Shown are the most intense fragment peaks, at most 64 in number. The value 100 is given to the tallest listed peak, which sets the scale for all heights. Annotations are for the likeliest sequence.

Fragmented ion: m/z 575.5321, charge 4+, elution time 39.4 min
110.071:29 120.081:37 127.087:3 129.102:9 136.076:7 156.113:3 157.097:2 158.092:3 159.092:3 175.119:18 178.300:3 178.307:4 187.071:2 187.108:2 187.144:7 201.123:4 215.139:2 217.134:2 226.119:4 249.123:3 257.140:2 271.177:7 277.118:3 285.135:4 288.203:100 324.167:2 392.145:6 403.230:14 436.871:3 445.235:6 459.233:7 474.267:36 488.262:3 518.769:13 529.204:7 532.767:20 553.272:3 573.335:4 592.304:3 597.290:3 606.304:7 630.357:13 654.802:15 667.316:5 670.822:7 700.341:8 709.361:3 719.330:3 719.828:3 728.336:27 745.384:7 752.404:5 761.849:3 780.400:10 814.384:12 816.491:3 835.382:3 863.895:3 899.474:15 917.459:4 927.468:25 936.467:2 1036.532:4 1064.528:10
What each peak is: 175.119: y1 +R, 288.203: y2 +I, 403.230: y3 +D, 474.267: y4 +A, 573.335: y5 +V, 630.357: y6 +G, 745.384: y7 +D, 488.262: b4, 700.341: b6 +PD, 814.384: b7 +N, 927.468: b8 +I, 1064.528: b9 +H, 532.767: b9++, 606.304: b10++ +F, 670.822: b11++ +E, 728.336: b12++ +D, 835.382: b14++ +VD, 863.895: b15++ +G, 158.092: y1-NH3, 271.177: y2-NH3, 597.290: b10-H2O++, 719.330: b12-H2O++, 719.828: b12-NH3++, 217.134: a2, 899.474: a8, 1036.532: a9, 129.102: GV-CO internal, 157.097: GV internal, 187.071: AD internal, 249.123: FE-CO internal, 257.140: HF-CO internal, 277.118: FE internal, 285.135: HF internal, 392.145: FED internal, 529.204: HFED internal, 553.272: PSRPD internal, 667.316: PSRPDN internal, 110.071: imm H, 120.081: imm F
Call: FPSRPDNIHFEDVDGVADIR
Chance of being right: 0.99
Mods: none
Elemental formula: C101H151N29O33
Theoretical neutral mass: 2298.1029 Da
Intensity explained: 80%
Bonds covered: 15 of 19
Protein match: Tyrosinase copper-binding domain-containing protein (O3P69_015327, A0AAW0T520)
Protein positions: 285-304
Species: Scylla paramamosain
Termini: one end was not made by the enzyme
Order not fixed by the main ion series: F1-R4, P5-D6

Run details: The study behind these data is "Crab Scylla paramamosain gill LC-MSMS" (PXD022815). Organism: Scylla paramamosain. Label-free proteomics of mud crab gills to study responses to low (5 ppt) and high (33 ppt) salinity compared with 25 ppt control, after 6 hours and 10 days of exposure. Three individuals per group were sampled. Proteins were subjected to digestion with trypsin. Fragmentation by HCD; spectra measured on Orbitrap Fusion Lumos.